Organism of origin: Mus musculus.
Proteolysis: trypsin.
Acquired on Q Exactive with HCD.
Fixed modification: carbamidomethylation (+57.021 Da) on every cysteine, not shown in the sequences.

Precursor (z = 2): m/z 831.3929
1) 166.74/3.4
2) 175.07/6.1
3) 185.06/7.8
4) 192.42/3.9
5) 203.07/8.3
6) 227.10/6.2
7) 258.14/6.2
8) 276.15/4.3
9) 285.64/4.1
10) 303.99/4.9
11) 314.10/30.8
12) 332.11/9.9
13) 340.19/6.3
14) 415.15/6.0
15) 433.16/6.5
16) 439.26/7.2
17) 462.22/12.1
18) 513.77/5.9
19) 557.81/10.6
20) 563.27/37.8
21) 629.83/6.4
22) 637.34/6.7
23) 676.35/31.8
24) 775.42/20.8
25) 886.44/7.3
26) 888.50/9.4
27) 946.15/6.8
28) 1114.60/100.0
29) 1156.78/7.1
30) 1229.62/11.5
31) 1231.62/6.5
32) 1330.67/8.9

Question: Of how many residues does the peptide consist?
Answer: The peptide is 15 residues long.

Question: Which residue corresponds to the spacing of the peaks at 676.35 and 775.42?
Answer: The residue mass of valine (V) is 99.07, which matches the gap of 99.07.

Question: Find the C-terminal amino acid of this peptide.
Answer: Lysine, K.

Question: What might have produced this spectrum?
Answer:
1) DSETDPELVITGEEK [very strong, 99%]

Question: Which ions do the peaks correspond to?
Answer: y10 at 1114.60, y5 at 563.27, y6 at 676.35, b3-18 at 314.10, y7 at 775.42, y4 at 462.22, y11 at 1229.62, y10^2 at 557.81, b3 at 332.11, y8 at 888.50, y12 at 1330.67, b2 at 203.07, b2-18 at 185.06, int. PELV at 439.26, b4 at 433.16, int. PEL at 340.19, y2-18 at 258.14, int. PE at 227.10, a2 at 175.07, b4-18 at 415.15, y2 at 276.15

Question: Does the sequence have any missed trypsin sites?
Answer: It has none.

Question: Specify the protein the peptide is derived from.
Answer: Transport and Golgi organization protein 1 homolog (Mia3, Q8BI84), residues 440 to 454.